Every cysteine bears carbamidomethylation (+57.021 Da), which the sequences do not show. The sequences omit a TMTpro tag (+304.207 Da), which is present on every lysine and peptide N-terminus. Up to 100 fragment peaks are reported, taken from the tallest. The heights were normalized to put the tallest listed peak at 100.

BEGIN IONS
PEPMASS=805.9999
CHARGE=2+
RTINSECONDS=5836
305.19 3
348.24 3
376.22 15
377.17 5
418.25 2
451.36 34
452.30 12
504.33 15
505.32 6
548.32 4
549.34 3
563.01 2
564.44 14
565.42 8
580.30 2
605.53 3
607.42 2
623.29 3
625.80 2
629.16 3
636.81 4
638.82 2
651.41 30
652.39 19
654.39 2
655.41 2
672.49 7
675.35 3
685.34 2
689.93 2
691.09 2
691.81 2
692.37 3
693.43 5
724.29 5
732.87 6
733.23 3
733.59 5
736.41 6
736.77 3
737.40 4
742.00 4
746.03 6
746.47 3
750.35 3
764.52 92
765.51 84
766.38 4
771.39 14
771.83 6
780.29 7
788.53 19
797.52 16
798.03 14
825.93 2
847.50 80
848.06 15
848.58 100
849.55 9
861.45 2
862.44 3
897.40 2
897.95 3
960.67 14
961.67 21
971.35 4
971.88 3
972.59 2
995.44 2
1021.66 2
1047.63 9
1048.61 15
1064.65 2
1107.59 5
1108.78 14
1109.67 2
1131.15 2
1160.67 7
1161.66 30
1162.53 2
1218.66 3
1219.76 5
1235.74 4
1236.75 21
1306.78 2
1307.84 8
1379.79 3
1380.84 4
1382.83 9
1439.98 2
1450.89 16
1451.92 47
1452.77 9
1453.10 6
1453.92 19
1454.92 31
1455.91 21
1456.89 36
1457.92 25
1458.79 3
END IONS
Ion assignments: y1 +K 451.36, y2 +L 564.44, y4 +PW 847.50, y5 +L 960.67, y7 +QF 1235.74, b1 +A 376.22, b2 +Q 504.33, b3 +F 651.41, b4 +L 764.52, b5 +P 861.45, b6 +W 1047.63, b7 +L 1160.67, y7-NH3 1218.66, b4-H2O 746.47, a1 348.24, b1 M+1 377.17, y1 M+1 452.30, b2 M+1 505.32
Sequence: AQFLPWLK [confident]
Modifications: only the fixed ones
Chemical formula: C67[13C]14H125N13[15N]4O16
Monoisotopic mass: 1609.9841 Da
Explained intensity: 30%
Bond coverage: 7 of 7
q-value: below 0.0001
Neutral mass: 1609.985 Da
Residues the ladder does not order: none

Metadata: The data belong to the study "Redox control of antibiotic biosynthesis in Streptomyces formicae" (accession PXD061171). The sample originates from Streptomyces formicae. The sample: material: whole-cell biomass; medium: SFM agar; time: 5 days growth. Proteins were proteolysed with trypsin. The fragmentation method was CID, and the measurements were made on Orbitrap Eclipse. MS2 resolution: low (0.5 m/z tolerance).